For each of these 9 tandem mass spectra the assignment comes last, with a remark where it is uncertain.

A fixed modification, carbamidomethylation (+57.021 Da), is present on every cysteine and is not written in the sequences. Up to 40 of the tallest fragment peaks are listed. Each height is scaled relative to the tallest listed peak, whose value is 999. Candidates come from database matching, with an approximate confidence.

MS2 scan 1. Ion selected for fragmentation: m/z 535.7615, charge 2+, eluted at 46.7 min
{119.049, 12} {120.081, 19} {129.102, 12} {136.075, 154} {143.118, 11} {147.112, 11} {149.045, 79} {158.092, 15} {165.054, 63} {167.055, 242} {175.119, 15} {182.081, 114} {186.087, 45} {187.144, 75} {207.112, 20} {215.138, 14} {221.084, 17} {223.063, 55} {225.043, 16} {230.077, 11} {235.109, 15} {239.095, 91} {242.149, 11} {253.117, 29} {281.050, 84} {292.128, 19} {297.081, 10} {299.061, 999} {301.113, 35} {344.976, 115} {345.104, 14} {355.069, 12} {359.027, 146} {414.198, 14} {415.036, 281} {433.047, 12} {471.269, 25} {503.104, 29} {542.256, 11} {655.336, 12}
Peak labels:
* 182.08 = y1+
* 253.12 = y2+
* 186.09 = b2+
* 301.11 = b3+
* 414.20 = b4+
* 655.34 = b7+
* 235.11 = y2-H2O+
* 158.09 = a2+
* 136.08 = immonium Y
Match: NADIIGAYAY
Match confidence: very likely
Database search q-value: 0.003
Residues the ladder does not order: N1-A2, I5-A7

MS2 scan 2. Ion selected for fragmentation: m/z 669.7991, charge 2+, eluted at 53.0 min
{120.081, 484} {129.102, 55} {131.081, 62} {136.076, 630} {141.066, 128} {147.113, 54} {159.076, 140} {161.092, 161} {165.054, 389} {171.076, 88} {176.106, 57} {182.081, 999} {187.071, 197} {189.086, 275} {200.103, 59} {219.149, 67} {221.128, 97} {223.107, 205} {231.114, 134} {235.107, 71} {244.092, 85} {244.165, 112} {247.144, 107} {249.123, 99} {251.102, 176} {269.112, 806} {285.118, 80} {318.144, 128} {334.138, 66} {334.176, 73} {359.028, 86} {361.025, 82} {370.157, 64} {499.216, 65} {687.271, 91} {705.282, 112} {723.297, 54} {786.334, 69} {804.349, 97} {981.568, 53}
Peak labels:
* 182.08 = y1+
* 269.11 = y2+
* 370.16 = y3+
* 187.07 = b2+
* 244.09 = b3+
* 723.30 = b8+
* 251.10 = y2-H2O+
* 499.22 = y4-H2O+
* 705.28 = b8-H2O+
* 804.35 = b9-H2O+
* 159.08 = a2+
* 161.09 = internal TS-CO
* 171.08 = internal TS-H2O
* 189.09 = internal TS
* 219.15 = internal FV-CO
* 221.13 = internal FT-CO
* 231.11 = internal FT-H2O
* 235.11 = internal SF
* 247.14 = internal FV
* 249.12 = internal FT
* 334.18 = internal SFV
* 120.08 = immonium F
* 136.08 = immonium Y
Match: ADGSGTSFVFTSY
Match confidence: near certain
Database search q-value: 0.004
Residues the ladder does not order: A1-D2, S4-F8, V9-F10

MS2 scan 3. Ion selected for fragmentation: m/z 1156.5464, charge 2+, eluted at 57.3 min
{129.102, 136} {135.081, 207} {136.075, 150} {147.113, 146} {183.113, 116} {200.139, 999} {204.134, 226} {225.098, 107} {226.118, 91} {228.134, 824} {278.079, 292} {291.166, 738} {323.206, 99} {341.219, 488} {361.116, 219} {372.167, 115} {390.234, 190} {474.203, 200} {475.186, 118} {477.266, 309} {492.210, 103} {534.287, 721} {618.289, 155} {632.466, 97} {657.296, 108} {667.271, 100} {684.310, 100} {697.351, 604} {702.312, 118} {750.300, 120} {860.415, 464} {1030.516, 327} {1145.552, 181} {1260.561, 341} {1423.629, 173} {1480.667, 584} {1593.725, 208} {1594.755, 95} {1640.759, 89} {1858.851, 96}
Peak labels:
* 147.11 = y1+
* 204.13 = y2+
* 291.17 = y3+
* 390.23 = y4+
* 477.27 = y5+
* 228.13 = b2+
* 341.22 = b3+
* 129.10 = y1-H2O+
* 323.21 = b3-H2O+
* 200.14 = a2+
* 136.08 = immonium Y
Match: NLLN[+0.9840]MTLGYDDGLYYSSVSGK selected as M+1
Match confidence: likely

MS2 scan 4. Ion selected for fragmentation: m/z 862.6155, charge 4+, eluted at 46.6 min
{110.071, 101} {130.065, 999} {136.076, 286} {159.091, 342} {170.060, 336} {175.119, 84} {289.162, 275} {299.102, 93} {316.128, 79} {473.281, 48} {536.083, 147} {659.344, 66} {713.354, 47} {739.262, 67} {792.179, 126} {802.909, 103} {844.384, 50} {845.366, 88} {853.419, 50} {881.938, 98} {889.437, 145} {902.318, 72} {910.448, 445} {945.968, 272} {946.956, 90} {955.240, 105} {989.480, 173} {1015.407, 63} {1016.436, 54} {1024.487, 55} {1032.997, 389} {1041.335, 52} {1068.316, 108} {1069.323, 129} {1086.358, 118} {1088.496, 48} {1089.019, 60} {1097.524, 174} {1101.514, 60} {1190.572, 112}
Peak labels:
* 175.12 = y1+
* 473.28 = y4+
* 659.34 = y6+
* 889.44 = y8+
* 1101.51 = y10+
* 802.91 = y14++
* 853.42 = y15++
* 881.94 = y16++
* 910.45 = y17++
* 945.97 = y18++
* 989.48 = y19++
* 1033.00 = y20++
* 1097.52 = y21++
* 1190.57 = y22++
* 792.18 = b6+
* 955.24 = b7+
* 1068.32 = b8+
* 1024.49 = y20-NH3++
* 1088.50 = y21-H2O++
* 1089.02 = y21-NH3++
* 316.13 = internal WE
* 110.07 = immonium H
* 136.08 = immonium Y
* 159.09 = immonium W
* 1069.32 = b8+ isotope
Match: HNDDEQYIWESSAGGTFSIRPDTEGEQLGR and an iron(III) ion in place of three protons (+52.911 Da), position not fixed by the fragments
Match confidence: very likely

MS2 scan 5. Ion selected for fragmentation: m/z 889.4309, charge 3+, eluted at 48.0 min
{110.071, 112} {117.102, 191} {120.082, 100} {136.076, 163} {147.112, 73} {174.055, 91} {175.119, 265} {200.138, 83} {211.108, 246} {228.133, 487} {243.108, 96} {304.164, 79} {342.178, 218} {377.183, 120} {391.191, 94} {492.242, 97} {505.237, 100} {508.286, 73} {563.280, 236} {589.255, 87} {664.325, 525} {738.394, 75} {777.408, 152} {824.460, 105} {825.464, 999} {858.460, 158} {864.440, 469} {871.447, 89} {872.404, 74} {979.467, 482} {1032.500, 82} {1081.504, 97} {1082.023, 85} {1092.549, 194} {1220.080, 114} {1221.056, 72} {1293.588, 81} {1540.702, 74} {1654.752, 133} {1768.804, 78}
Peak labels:
* 175.12 = y1+
* 304.16 = y2+
* 391.19 = y3+
* 492.24 = y4+
* 563.28 = y5+
* 664.33 = y6+
* 777.41 = y7+
* 864.44 = y8+
* 979.47 = y9+
* 1092.55 = y10+
* 1540.70 = y13+
* 1654.75 = y14+
* 1081.50 = y19++
* 1220.08 = y21++
* 228.13 = b2+
* 342.18 = b3+
* 505.24 = b4+
* 1293.59 = y11-NH3+
* 211.11 = b2-NH3+
* 200.14 = a2+
* 243.11 = internal QN
* 377.18 = internal NYV
* 110.07 = immonium H
* 136.08 = immonium Y
Match: VQNYVASHINTEW[+31.9898]IDSLTATSER
Match confidence: very likely
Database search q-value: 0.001
Residues the ladder does not order: V1-Q2, V5-I9, T11-W13

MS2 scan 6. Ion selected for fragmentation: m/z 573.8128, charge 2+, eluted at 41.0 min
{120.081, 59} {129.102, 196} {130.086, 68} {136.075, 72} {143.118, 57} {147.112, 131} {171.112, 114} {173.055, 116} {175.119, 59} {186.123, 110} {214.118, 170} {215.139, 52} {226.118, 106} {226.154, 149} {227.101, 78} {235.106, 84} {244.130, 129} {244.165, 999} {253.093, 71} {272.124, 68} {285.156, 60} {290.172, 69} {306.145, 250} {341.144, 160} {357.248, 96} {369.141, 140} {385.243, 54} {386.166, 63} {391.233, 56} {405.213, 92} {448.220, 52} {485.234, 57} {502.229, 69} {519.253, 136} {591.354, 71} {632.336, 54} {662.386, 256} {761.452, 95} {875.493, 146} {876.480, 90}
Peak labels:
* 147.11 = y1+
* 244.17 = y2+
* 357.25 = y3+
* 591.35 = y5+
* 662.39 = y6+
* 761.45 = y7+
* 875.49 = y8+
* 173.06 = b2+
* 272.12 = b3+
* 386.17 = b4+
* 485.23 = b5+
* 129.10 = y1-H2O+
* 130.09 = y1-NH3+
* 226.15 = y2-H2O+
* 369.14 = b4-NH3+
* 244.13 = a3+
* 143.12 = internal VA-CO
* 171.11 = internal VA
* 186.12 = internal VN-CO
* 214.12 = internal VN
* 235.11 = internal AY
* 285.16 = internal NVA
* 306.15 = internal AYA
* 405.21 = internal VAYA
* 448.22 = internal NVAY
* 136.08 = immonium Y
Match: N[+0.9840]GVNVAYAIPK
Match confidence: near certain
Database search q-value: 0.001
Residues the ladder does not order: N1-G2, Y7-A8

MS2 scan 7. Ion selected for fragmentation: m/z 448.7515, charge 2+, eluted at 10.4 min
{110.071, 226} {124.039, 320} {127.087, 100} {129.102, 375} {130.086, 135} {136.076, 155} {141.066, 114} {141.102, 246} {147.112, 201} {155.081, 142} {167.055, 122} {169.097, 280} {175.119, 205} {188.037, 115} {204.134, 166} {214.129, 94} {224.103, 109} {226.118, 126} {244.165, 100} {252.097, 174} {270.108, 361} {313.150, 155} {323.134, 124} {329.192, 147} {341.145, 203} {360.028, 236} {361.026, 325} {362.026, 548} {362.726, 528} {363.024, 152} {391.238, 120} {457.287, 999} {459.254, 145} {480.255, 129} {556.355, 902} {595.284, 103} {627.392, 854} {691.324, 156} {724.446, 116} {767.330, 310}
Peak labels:
* 147.11 = y1+
* 244.17 = y2+
* 457.29 = y4+
* 556.36 = y5+
* 627.39 = y6+
* 724.45 = y7+
* 362.73 = y7++
* 391.24 = y8++
* 270.11 = b3+
* 341.15 = b4+
* 129.10 = y1-H2O+
* 130.09 = y1-NH3+
* 252.10 = b3-H2O+
* 323.13 = b4-H2O+
* 313.15 = a4+
* 127.09 = internal GP-CO
* 141.10 = internal PA-CO
* 155.08 = internal GP
* 169.10 = internal PA
* 214.13 = internal GR
* 226.12 = internal GPA
Match: DGPAVGRPK
Match confidence: near certain
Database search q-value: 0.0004
Residues the ladder does not order: G6-R7

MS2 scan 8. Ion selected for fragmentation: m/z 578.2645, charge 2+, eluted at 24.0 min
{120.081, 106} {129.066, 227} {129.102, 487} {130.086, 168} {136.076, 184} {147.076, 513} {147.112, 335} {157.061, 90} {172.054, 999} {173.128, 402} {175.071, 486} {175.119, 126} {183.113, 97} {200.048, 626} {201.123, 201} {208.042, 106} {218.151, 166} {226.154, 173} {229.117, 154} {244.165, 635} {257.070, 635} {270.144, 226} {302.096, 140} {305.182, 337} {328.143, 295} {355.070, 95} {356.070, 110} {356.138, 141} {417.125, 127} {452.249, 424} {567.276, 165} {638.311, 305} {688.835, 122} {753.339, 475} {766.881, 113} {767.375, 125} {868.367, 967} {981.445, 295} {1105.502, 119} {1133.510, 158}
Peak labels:
* 147.11 = y1+
* 218.15 = y2+
* 305.18 = y3+
* 452.25 = y4+
* 567.28 = y5+
* 638.31 = y6+
* 753.34 = y7+
* 868.37 = y8+
* 981.45 = y9+
* 175.07 = b2+
* 129.10 = y1-H2O+
* 130.09 = y1-NH3+
* 201.12 = y2-NH3+
* 157.06 = b2-H2O+
* 270.14 = b3-H2O+
* 147.08 = a2+
* 229.12 = internal LD
* 302.10 = internal DDA
* 417.13 = internal DDAD
* 120.08 = immonium F
Match: SSLDDADFSAK
Match confidence: near certain
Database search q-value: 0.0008
Residues the ladder does not order: none

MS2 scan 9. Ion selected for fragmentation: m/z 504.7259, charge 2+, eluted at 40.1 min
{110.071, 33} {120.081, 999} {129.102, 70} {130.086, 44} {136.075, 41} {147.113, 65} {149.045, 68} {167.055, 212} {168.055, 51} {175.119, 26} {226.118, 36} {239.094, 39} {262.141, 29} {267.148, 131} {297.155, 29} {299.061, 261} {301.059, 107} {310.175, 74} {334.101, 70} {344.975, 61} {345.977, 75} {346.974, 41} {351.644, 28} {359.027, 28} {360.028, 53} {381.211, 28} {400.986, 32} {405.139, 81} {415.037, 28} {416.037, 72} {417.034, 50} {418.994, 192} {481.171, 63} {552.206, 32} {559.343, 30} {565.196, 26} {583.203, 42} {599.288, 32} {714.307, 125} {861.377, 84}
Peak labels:
* 147.11 = y1+
* 310.18 = y2+
* 381.21 = y3+
* 599.29 = y4+
* 714.31 = y5+
* 861.38 = y6+
* 129.10 = y1-H2O+
* 130.09 = y1-NH3+
* 267.15 = a2+
* 334.10 = internal DW[+31.9898]
* 405.14 = internal DW[+31.9898]A
* 481.17 = internal FDW[+31.9898]
* 552.21 = internal FDW[+31.9898]A
* 120.08 = immonium F
* 136.08 = immonium Y
Match: FFDW[+31.9898]AYK
Match confidence: very likely
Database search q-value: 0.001
Residues the ladder does not order: none

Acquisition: The sample was digested using trypsin. Acquired on Q Exactive with HCD.